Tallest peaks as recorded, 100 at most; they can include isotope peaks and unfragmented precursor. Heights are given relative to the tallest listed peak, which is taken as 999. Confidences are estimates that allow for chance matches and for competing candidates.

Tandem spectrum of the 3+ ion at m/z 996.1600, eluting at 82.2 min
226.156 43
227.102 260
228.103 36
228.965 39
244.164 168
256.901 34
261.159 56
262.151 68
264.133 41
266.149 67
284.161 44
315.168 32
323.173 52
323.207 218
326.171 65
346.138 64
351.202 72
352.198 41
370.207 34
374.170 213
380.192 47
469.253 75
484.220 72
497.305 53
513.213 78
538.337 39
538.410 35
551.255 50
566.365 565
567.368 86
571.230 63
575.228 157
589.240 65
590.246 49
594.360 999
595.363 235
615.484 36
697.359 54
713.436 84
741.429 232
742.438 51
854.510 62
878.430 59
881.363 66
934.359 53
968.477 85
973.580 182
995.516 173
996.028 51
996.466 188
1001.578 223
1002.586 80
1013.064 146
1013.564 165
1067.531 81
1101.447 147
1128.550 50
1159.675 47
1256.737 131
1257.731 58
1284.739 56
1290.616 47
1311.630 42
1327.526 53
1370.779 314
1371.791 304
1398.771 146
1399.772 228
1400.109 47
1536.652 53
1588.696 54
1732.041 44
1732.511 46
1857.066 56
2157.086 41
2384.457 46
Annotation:
226.156 y2-H2O
244.164 y2
266.149 internal PAP
284.161 internal PSV
323.207 internal PPK
374.170 internal PEF
513.213 internal PSC[+57.0215]PA
566.365 y5
567.368 y5+i
713.436 y6
973.580 y8
1013.064 y19^2
1013.564 y19^2+i
1159.675 y10
1256.737 y11
1257.731 y11+i
1370.779 y13
1371.791 y13+i
Putative peptide: [+43.0058]-YGPPC[+57.0215]PSC[+57.0215]PAPEFLGGPSVFLFPPKPK - 0.90
Mods: carbamylation on the N-terminus, carbamidomethylation on C5 and carbamidomethylation on C8 | Theoretical neutral mass: 2985.4557 Da | Precursor error: +0.8 ppm | Bond coverage: 8 of 26 | Species: Homo sapiens | Precursor neutral mass: 2985.458 Da | Residues the ladder does not order: Y1-C8, P9-L14, S18-V19, F20-L21, P23-K25, P26-K27

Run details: The sample was sourced from Homo sapiens. Sample conditions: material: serum antibodies; extract: desmoglein affinity-purified (bound) fraction; method: LC-MS/MS, Q Exactive Plus. Proteins were subjected to digestion with trypsin. Spectra were acquired by HCD fragmentation.